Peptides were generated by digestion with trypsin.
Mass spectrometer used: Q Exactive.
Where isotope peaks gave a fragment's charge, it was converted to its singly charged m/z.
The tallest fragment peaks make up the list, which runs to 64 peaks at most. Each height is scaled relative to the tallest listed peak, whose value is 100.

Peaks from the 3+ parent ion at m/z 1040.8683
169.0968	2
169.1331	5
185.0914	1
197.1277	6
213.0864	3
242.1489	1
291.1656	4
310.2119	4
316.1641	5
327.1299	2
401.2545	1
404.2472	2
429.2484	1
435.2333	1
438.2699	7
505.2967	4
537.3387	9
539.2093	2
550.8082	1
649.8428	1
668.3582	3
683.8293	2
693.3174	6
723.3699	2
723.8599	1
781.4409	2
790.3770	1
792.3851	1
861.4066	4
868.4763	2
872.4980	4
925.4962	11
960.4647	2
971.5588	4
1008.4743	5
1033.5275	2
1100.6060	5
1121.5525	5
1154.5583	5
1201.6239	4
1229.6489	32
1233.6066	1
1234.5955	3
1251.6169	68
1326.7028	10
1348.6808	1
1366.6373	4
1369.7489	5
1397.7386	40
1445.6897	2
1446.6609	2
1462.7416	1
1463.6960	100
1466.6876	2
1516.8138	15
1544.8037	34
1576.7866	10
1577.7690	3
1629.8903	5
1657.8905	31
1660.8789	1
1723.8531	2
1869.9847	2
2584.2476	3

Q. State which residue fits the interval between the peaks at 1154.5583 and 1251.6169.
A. The gap equals 97.0586 and corresponds to proline (P), which has a residue mass of 97.0528.

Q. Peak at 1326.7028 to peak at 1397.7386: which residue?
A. That is a gap of 71.0358, so it matches alanine (A) (residue mass 71.0371).

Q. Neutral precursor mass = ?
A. 3119.583 Da, i.e. (m/z − 1.00728) × 3.

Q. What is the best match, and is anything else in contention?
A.
1) PVLQVPTHVEEPAFLPDPNDGSLYTLGSK (0.99)

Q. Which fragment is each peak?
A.
- int. PA, 169.0968
- a2, 169.1331
- int. PD-CO, 185.0914
- b2, 197.1277
- int. PD, 213.0864
- int. LQ, 242.1489
- y3, 291.1656
- b3, 310.2119
- int. PAF, 316.1641
- int. DPN, 327.1299
- y4, 404.2472
- int. PAFL, 429.2484
- int. VPTH, 435.2333
- b4, 438.2699
- y5, 505.2967
- b5, 537.3387
- int. PDPND, 539.2093
- b10^2+, 550.8082
- y6, 668.3582
- y13^2+, 683.8293
- int. PTHVEE, 693.3174
- y7, 781.4409
- y8, 868.4763
- b8, 872.4980
- y9, 925.4962
- b9, 971.5588
- b10, 1100.6060
- y11, 1154.5583
- b11, 1229.6489
- y12-H2O, 1233.6066
- y12-NH3, 1234.5955
- y12, 1251.6169
- b12, 1326.7028
- y13, 1366.6373
- a13, 1369.7489
- b13, 1397.7386
- y14-H2O, 1445.6897
- y14-NH3, 1446.6609
- y27^2+, 1462.7416
- y14, 1463.6960
- a14, 1516.8138
- b14, 1544.8037
- y15, 1576.7866
- a15, 1629.8903
- b15, 1657.8905
- y16, 1723.8531
- b17, 1869.9847
- y24, 2584.2476

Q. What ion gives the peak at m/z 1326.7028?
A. The peak at m/z 1326.7028 comes from b12, that is, the first 12 residues (PVLQVPTHVEEP), charge 1+.